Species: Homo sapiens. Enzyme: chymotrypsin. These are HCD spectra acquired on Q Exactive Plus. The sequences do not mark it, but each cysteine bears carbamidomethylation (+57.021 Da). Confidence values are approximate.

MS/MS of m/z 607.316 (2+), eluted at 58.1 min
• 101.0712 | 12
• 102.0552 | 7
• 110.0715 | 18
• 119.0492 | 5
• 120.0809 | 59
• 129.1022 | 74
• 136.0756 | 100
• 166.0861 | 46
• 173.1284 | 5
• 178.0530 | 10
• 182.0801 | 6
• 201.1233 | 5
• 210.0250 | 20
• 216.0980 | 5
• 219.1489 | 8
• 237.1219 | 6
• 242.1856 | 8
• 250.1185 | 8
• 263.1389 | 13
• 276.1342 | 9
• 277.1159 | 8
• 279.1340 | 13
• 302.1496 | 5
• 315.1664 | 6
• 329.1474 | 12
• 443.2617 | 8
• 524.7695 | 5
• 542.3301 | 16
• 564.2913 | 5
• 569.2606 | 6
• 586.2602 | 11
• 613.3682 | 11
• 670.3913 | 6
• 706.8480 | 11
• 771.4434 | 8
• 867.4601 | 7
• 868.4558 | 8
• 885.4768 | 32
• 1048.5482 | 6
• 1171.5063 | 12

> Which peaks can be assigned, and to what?
  101.07 imm. Q
  120.08 imm. F
  136.08 imm. Y
  166.09 y1
  216.10 int(SQ)
  315.17 int(SQV)
  329.15 y2
  443.26 b4
  524.77 b10++
  542.33 b5
  613.37 b6
  670.39 b7
  771.44 b8
  867.46 b9-H2O
  868.46 b9-NH3
  885.48 b9
  1048.55 b10

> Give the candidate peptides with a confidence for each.
1. KSQVVAGTNYF | 0.99

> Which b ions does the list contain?
b4, b5, b6, b7, b8, b9 and b10.

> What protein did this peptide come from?
Cystatin-B (CSTB, P04080), residues 44 to 54.

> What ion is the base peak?
At m/z 136.0756 the ion is imm. Y, which denotes the immonium ion of tyrosine.

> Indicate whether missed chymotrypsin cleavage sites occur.
The sequence shows 1: after Y10.